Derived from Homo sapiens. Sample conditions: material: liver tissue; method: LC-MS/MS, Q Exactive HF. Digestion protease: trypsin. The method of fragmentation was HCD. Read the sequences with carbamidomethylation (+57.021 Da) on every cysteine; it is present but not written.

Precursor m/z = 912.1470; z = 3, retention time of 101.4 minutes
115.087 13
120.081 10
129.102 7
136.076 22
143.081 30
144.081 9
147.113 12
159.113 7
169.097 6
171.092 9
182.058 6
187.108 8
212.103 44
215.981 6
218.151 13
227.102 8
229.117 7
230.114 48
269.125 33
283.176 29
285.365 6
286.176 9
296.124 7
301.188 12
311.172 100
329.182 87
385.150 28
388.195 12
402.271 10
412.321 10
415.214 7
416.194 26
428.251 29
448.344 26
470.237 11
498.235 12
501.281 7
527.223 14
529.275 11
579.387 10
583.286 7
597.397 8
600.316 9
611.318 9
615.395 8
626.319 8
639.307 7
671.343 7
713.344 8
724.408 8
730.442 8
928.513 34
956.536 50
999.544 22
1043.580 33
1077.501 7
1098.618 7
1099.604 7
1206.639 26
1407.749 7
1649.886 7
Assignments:
ion	m/z
b3-H2O	311.17
b3	329.18
y9	956.54
b2	230.11
b2-H2O	212.10
PGN internal	269.13
y10	1043.58
b1	143.08
b4	428.25
y11	1206.64
PGNF internal	416.19
Imm-Y	136.08
y2	218.15
a1	115.09
a3	301.19
y1	147.11
PGNFI internal	529.28
Imm-F	120.08
y4	402.27
SVV internal	286.18
PGNFIA internal	600.32
PESIQA internal	626.32
EP internal	227.10
SV internal	187.11
y7	730.44
y16	1649.89
VE internal	229.12
y1-H2O	129.10
SV-CO internal	159.11
SV-H2O internal	169.10
Sequence: (+43.01)-VSVVEPGNFIAATSLYSPESIQAIAK
Match confidence: 0.90
Mods: carbamylation on the N-terminus
Chemical formula: C123H196N30O40
Intensity explained: 66%
Bond coverage: 12 of 25
Taxon: Homo sapiens
Neutral mass: 2733.419 Da
Order not shown by the fragments: E5-I10, A11-L15, P18-E19, S20-Q22, A23-I24